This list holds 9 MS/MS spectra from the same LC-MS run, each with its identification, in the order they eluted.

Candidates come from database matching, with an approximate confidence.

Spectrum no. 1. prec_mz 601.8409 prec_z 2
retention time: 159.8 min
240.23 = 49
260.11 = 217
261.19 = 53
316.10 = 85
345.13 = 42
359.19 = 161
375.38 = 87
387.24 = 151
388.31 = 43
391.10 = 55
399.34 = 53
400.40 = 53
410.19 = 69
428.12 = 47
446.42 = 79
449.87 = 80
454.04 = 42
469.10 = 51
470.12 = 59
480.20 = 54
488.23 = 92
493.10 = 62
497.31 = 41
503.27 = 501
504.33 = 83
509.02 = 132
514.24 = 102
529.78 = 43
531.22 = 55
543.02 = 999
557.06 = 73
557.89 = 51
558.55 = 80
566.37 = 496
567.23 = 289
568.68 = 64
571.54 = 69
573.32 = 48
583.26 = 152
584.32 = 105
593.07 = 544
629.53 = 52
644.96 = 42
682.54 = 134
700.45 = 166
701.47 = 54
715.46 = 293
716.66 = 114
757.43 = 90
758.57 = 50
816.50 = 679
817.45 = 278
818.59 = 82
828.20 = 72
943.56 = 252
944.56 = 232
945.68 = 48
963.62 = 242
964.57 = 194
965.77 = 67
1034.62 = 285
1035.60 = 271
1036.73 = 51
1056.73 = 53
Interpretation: APAFTLVGADLK (firm, 99%)
Backbone bonds with an ion: 10 of 11
Labelled peaks: 816.50 y8+, 593.07 p-H2O++, 503.27 y5+, 566.37 y11++, 715.46 y7+, 1034.62 y10+, 817.45 y8+ M+1, 943.56 b10+, 963.62 y9+, 260.11 y2+, 700.45 b7+, 359.19 a4+, 583.26 b6-H2O+, 387.24 b4+, 509.02 y10-H2O++, 716.66 y7+ M+1, 488.23 b5+, 757.43 b8+, 375.38 y3+, 504.33 y5+ M+1, 446.42 y4+, 701.47 b7+ M+1, 1056.73 b11+, 758.57 b8+ M+1, 240.23 b3+, 573.32 a6+, 388.31 b4+ M+1

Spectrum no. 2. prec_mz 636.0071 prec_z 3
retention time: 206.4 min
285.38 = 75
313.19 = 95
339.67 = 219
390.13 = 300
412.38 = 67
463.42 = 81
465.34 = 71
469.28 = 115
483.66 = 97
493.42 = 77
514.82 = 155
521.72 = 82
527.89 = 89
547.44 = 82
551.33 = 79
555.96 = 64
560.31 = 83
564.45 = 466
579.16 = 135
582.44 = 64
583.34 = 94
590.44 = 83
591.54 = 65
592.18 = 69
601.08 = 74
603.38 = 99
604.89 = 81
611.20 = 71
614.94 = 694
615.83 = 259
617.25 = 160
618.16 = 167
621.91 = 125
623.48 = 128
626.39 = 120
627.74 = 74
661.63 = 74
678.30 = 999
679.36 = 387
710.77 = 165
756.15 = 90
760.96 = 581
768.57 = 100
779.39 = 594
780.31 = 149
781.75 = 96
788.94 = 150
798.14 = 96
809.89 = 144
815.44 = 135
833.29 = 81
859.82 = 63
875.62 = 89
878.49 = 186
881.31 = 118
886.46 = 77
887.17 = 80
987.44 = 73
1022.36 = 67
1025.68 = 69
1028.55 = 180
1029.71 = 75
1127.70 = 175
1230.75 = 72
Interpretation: AAVAGVDALLFVTPEYNR (firm, 99%)
Backbone bonds with an ion: 9 of 17
Labelled peaks: 678.30 y5+, 614.94 b13++, 779.39 y6+, 564.45 b12++, 679.36 y5+ M+1, 339.67 y5++, 878.49 y7+, 1028.55 b11+, 1127.70 b12+, 514.82 b11++, 780.31 y6+ M+1, 809.89 b16++, 626.39 y10++, 469.28 b6+, 313.19 b4+, 833.29 y15++, 1029.71 b11+ M+1, 1025.68 y8+

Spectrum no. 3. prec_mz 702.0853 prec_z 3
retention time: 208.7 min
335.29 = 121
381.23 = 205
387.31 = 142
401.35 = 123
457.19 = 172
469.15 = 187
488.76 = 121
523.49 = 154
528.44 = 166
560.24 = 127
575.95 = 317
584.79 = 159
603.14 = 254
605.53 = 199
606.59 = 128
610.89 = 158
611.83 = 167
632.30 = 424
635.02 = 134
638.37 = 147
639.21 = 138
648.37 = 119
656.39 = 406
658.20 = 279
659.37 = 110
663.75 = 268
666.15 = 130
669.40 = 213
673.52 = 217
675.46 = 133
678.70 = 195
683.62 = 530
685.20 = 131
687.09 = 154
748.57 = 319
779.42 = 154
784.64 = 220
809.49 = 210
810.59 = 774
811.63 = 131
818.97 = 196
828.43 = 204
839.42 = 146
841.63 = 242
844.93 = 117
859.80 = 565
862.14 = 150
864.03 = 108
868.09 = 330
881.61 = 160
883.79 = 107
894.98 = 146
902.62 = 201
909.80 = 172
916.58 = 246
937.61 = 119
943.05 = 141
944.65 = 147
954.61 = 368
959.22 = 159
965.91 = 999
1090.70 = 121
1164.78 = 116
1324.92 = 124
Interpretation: VAVNGEVLTAPLVGQGLVIVR (good, 90%)
Backbone bonds with an ion: 8 of 20
Labelled peaks: 965.91 b20++, 859.80 b18++, 632.30 b13++, 656.39 y6+, 954.61 b10+, 575.95 y11++, 841.63 y8+, 784.64 y7+, 669.40 b7+, 387.31 y3+, 1164.78 b12+

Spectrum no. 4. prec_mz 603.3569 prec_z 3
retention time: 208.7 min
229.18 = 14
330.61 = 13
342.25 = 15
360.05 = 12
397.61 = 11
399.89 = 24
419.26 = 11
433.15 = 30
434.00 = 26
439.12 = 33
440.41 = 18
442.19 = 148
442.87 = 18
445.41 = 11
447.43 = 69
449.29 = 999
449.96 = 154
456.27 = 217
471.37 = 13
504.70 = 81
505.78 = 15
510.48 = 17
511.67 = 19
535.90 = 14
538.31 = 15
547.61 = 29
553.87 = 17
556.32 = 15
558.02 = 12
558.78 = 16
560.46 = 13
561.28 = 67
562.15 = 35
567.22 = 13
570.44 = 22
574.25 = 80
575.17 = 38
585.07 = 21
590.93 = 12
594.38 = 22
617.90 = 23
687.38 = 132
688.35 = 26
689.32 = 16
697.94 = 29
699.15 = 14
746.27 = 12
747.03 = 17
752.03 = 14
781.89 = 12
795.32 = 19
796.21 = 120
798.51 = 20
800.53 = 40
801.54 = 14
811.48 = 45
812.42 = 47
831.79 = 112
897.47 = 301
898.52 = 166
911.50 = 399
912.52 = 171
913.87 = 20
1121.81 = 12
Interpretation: VSNIRDLLPILEQVAK (firm, 99%)
Backbone bonds with an ion: 9 of 15
Labelled peaks: 449.29 y8++, 911.50 b8+, 897.47 y8+, 456.27 b8++, 912.52 b8+ M+1, 898.52 y8+ M+1, 687.38 y6+, 796.21 b14++, 831.79 b15++, 504.70 b9++, 574.25 y5+, 447.43 b8-H2O++, 561.28 b10++, 811.48 y14++, 800.53 y7+, 575.17 y5+ M+1, 697.94 y12++, 688.35 y6+ M+1, 399.89 b7++, 617.90 b11++, 798.51 b7+, 801.54 y7+ M+1

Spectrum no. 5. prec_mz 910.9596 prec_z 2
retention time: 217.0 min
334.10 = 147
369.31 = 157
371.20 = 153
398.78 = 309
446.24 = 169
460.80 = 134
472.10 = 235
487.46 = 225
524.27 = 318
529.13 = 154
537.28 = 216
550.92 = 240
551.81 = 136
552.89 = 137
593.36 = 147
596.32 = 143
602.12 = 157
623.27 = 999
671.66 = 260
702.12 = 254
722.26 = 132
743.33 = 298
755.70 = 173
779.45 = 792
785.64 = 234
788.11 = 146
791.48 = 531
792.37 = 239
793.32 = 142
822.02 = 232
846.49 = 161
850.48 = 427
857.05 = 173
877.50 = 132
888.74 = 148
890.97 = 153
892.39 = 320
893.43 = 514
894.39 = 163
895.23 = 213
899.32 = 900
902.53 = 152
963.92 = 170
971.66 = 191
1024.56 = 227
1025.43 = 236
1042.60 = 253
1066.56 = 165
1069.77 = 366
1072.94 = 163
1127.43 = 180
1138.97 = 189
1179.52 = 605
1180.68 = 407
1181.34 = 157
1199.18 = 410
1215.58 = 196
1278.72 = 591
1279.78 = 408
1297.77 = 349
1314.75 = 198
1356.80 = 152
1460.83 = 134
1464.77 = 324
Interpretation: ENIWVTDLAGVVYEGR (firm, 99%)
Backbone bonds with an ion: 11 of 15
Labelled peaks: 623.27 y5+, 779.45 y7+, 1179.52 y11+, 1278.72 y12+, 850.48 y8+, 1279.78 y12+ M+1, 1180.68 y11+ M+1, 1297.77 b12+, 1464.77 y13+, 524.27 y4+, 743.33 b6+, 1042.60 b9+, 1025.43 b9-NH3+, 1024.56 b9-H2O+, 846.49 y15++, 1460.83 b13+, 722.26 y6+

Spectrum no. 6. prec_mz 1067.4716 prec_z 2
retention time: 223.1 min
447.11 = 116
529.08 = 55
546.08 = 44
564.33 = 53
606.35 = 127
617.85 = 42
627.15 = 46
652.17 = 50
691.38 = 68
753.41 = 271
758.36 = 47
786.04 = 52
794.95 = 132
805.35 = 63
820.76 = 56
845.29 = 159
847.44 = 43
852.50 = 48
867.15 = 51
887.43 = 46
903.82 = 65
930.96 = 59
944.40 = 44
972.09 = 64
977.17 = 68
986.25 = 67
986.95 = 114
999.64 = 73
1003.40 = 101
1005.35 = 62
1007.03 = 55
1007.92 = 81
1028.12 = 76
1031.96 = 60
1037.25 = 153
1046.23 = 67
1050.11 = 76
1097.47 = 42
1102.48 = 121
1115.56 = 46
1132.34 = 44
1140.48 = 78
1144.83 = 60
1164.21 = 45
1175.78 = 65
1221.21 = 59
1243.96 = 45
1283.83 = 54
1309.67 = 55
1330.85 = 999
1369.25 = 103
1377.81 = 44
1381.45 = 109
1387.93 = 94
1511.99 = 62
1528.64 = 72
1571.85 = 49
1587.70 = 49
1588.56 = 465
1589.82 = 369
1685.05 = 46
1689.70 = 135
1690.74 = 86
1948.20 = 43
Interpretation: MVDVTPDDFDFVFDTNTR (good, 90%)
Backbone bonds with an ion: 7 of 17
Labelled peaks: 1588.56 y13+, 753.41 y6+, 845.29 a8+ or y14++, 1689.70 y14+, 794.95 y13++, 606.35 y5+, 1381.45 b12+, 1003.40 b9-NH3+, 1690.74 y14+ M+1, 999.64 y8+, 1528.64 b13+, 852.50 y7+, 758.36 b7+, 546.08 b5+, 1097.47 y9-NH3+

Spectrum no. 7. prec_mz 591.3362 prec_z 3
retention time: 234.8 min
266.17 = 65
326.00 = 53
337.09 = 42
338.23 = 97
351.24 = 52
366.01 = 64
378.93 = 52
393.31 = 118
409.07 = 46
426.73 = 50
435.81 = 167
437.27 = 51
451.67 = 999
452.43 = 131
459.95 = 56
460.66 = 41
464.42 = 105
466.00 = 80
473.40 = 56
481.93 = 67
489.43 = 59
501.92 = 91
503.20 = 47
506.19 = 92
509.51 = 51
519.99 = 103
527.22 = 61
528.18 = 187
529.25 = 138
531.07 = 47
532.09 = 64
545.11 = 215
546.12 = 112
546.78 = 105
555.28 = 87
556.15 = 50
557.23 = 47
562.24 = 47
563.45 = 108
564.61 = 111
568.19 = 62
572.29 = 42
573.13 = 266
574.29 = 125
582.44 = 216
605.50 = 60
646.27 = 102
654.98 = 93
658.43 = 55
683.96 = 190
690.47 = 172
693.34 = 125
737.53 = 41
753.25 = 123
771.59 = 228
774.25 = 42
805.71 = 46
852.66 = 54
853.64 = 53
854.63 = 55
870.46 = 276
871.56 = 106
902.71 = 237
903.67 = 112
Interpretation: QVTTLDIVPELVAFAR (firm, 98%)
Backbone bonds with an ion: 7 of 15
Labelled peaks: 451.67 y8++, 902.71 y8+, 771.59 b7+, 690.47 b13++, 435.81 b8++, 393.31 y3+, 903.67 y8+ M+1, 563.45 y5+, 464.42 y4+, 654.98 b12++, 605.50 b11++, 658.43 b6+, 805.71 y7+

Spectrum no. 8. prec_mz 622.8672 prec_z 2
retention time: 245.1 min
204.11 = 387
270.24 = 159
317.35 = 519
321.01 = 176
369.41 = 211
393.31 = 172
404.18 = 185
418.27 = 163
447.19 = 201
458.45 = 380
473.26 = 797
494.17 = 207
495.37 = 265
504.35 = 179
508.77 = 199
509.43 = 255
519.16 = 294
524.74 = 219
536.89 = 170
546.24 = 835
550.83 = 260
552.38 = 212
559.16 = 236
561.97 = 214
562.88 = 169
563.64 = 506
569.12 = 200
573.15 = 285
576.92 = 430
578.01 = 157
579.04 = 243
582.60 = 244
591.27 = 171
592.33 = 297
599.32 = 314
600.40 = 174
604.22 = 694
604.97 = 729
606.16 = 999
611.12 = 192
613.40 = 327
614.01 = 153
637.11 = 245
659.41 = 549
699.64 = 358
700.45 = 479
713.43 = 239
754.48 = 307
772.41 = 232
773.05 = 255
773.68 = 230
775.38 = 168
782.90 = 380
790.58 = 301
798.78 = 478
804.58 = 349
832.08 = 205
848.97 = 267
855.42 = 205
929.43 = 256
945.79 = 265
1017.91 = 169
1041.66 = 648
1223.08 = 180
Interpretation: DLAM(+15.99)VLLGVIGK (firm, 99%)
Backbone bonds with an ion: 8 of 11
Labelled peaks: 546.24 b5+, 473.26 y5+, 1041.66 b10+, 659.41 b6+, 317.35 y3+, 798.78 y8+, 204.11 y2+, 699.64 y7+, 613.40 p-H2O++, 754.48 b7-H2O+, 945.79 y9+, 772.41 b7+, 447.19 b4+, 508.77 y10++

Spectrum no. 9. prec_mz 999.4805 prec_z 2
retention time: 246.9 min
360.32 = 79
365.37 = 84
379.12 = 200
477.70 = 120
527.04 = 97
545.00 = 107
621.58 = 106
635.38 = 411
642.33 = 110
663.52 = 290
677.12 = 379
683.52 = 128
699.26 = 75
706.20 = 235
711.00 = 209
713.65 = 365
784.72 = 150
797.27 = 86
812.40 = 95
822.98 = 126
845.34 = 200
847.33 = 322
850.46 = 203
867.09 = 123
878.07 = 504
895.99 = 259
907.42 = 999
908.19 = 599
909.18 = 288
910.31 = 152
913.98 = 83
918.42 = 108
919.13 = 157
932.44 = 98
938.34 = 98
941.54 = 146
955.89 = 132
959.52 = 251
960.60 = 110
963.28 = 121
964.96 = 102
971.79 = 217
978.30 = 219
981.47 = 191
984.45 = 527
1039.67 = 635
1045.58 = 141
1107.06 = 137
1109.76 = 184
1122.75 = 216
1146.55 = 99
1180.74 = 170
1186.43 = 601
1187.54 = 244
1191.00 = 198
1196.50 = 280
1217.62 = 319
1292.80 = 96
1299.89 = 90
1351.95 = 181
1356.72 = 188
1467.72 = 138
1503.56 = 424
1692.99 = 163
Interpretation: LAPNVFGIFDAFASEEDR (good, 90%)
Backbone bonds with an ion: 8 of 17
Labelled peaks: 907.42 y16++, 1039.67 y9+, 1186.43 y10+, 1503.56 y13+, 635.38 y5+, 959.52 b9+, 1187.54 y10+ M+1, 706.20 y6+, 379.12 b4-NH3+, 1356.72 y12+, 941.54 b9-H2O+, 642.33 b6+, 960.60 b9+ M+1, 1292.80 b12+, 812.40 b8+, 699.26 b7+

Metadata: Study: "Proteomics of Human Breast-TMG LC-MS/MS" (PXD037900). The sample: organism: Homo sapiens; material: decellularized breast tissue extracellular matrix; method: nanoLC-MS/MS, LTQ-Orbitrap Elite. Digestion enzyme: trypsin. Acquired with CID fragmentation. Fragment m/z values are accurate only to about 0.5.